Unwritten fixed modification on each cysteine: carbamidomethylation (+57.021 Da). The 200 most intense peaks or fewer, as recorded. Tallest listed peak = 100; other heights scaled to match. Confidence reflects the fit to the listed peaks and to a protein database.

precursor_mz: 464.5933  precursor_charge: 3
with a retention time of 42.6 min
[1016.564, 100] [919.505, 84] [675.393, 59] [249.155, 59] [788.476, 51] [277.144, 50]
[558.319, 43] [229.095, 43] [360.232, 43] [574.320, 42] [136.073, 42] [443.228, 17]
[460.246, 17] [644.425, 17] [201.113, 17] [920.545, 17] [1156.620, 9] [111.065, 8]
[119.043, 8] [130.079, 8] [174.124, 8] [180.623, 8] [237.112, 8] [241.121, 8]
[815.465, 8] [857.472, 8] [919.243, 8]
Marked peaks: 360.23 (y3 +GKR); 180.62 (y3²⁺); 574.32 (y5 +VD); 675.39 (y6 +T); 788.48 (y7 +I); 919.51 (y8 +M); 460.25 (y8²⁺); 1016.56 (y9 +P); 558.32 (y10²⁺ +V); 277.14 (b2 +YI); 136.07 (a1); 249.16 (a2); 443.23 (int(PMIT))
ID: YIVPMITVDGKR (99%)
PTMs: none
Formula: C63H106N16O17S
Calculated monoisotopic mass: 1390.7643 Da
Mass error: -4.4 ppm
Matched intensity: 78%
Bonds covered: 7 of 11
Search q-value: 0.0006
Order not fixed by the main ion series: Y1-I2, V8-D9, G10-R12

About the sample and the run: Protease used: trypsin.